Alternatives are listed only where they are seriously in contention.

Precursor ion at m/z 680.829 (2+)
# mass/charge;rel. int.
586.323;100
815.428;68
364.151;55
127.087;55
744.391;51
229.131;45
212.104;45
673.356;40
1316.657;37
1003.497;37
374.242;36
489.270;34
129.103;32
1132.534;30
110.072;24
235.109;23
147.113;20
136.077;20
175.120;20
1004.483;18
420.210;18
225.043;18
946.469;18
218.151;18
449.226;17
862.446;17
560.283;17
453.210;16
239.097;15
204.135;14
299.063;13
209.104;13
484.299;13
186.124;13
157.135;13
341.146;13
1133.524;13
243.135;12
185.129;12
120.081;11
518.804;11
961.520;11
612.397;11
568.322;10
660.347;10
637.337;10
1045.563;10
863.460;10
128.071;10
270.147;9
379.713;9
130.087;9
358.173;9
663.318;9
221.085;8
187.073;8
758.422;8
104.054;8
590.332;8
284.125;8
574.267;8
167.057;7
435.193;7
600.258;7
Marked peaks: {"y1+ +K": 147.11, "y2+ +A": 218.15, "y4+ +GV": 374.24, "y5+ +D": 489.27, "y6+ +P": 586.32, "y7+ +S": 673.36, "y8+ +A": 744.39, "b2+ +GK": 186.12, "y1-H2O+": 129.10, "y1-NH3+": 130.09, "immonium M": 104.05}
Peptide: GKEGMNASPDGVAK
Confidence: confident
PTMs: none
Molecular formula: C55H93N17O21S
Matched intensity: 28%
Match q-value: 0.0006
Protein match: Alkyl hydroperoxide reductase protein C22 (tsaA, A0A144X5W2)
Protein's organism: Enterobacter cloacae

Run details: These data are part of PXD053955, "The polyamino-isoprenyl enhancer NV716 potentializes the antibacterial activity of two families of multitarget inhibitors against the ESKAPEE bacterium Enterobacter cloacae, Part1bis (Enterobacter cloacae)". The biological material was derived from Enterobacter cloacae. Digest: trypsin. The instrument used was Q Exactive Plus. Fragments with a clear isotope pattern were recalculated as singly charged ions.